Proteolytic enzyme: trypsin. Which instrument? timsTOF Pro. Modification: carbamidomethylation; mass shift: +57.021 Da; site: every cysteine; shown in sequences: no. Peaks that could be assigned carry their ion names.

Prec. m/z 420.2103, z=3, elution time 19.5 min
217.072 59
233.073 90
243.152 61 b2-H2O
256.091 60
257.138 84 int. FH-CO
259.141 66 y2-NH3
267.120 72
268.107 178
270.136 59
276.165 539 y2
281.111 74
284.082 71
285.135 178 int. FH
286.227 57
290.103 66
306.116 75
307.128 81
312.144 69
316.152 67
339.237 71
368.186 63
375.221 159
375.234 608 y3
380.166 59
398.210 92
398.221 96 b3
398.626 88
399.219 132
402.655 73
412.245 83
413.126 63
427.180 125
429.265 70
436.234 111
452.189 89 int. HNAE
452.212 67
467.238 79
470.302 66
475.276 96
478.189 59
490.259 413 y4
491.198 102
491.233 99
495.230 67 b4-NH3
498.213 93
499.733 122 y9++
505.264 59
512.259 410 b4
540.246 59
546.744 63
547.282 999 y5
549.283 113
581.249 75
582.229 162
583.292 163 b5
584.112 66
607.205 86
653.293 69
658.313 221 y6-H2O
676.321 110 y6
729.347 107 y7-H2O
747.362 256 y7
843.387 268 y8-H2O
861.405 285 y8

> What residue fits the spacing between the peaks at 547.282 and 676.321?
Subtraction gives 129.039, which matches the residue mass of glutamate (E) (129.043).

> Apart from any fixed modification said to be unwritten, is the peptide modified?
None.

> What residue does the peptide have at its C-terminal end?
The residue is arginine (R).

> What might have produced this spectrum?
LFHNAEGDVTR [near certain]

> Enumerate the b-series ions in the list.
b3, b4 and b5.